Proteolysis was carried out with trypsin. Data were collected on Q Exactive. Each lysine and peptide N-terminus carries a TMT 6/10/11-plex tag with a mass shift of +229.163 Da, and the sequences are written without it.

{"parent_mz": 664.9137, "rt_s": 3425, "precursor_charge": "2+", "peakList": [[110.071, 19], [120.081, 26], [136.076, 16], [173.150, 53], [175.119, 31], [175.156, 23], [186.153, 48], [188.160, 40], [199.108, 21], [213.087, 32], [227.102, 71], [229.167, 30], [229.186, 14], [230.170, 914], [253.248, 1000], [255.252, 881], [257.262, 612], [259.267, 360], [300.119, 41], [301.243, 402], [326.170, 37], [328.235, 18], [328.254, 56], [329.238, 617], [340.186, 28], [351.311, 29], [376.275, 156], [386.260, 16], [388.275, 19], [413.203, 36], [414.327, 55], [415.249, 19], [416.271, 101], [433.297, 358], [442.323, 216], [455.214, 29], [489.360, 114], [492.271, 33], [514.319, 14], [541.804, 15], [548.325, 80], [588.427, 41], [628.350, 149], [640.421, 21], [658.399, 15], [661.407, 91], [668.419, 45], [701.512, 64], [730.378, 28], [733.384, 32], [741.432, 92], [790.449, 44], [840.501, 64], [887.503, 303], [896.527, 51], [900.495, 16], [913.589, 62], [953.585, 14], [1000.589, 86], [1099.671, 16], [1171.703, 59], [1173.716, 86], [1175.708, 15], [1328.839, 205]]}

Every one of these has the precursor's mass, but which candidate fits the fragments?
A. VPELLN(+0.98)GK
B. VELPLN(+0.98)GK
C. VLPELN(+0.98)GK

C, VLPELN(+0.98)GK. Matched b and y fragment ions: 8 for A, 8 for B and 11 for C.

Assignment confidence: very strong, 99%
Peak assignments: [(230.170, "tag ion"), (301.243, "a1"), (329.238, "b1"), (340.186, "int(LPE)"), (376.275, "y1"), (414.327, "a2"), (416.271, "y2-17"), (433.297, "y2"), (442.323, "b2"), (455.214, "int(PELN(+0.98))"), (548.325, "y3"), (640.421, "a4"), (661.407, "y4"), (668.419, "b4"), (790.449, "y5"), (887.503, "y6"), (896.527, "b6"), (1000.589, "y7")]